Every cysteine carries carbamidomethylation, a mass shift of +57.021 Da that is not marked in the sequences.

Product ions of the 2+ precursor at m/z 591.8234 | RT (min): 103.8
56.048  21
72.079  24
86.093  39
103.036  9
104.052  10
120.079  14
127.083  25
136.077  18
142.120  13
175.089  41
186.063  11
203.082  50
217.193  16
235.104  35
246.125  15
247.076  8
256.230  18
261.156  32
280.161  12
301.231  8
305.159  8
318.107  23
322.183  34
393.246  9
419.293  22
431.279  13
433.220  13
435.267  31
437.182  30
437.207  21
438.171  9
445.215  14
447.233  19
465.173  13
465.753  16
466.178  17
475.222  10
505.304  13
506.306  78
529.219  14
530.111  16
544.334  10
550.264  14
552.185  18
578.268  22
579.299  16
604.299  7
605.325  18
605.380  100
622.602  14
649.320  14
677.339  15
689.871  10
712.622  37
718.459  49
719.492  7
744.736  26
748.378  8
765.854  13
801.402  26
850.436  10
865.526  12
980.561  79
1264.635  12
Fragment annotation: y5 at 605.38; y8 at 980.56; y4 at 506.31; b2 at 203.08; y6 at 718.46; a2 at 175.09; y2 at 322.18; int. FL at 261.16; y3 at 435.27; a4 at 437.18; imm. V at 72.08; b3 at 318.11; b5 at 578.27; b6 at 677.34; imm. F at 120.08; a5 at 550.26; b4 at 465.17; y7 at 865.53; imm. M at 104.05; b7 at 748.38; y2-NH3 at 305.16
Best match: AMDFLVALFR [secure]
PTMs: none; Formula: C56H87N13O13S; Monoisotopic mass: 1181.6267 Da; Precursor error: +4.7 ppm; Explained intensity: 50%; Cleavages seen: 7 of 9; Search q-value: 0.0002; Protein match: Pleckstrin homology domain-containing family A member 8 (L484_027137, W9SBM5)

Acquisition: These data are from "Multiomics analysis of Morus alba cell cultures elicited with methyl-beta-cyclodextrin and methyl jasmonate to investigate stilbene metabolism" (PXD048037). Sample origin: Morus alba. The sample: material: suspension culture cells; extract: total protein, phenol extraction, tryptic digest; treatment: control (unelicited); time: 24 h. Peptides were produced with trypsin as the protease. Instrument used: 6550 iFunnel Q-TOF LC/MS. Fragmentation used: CID.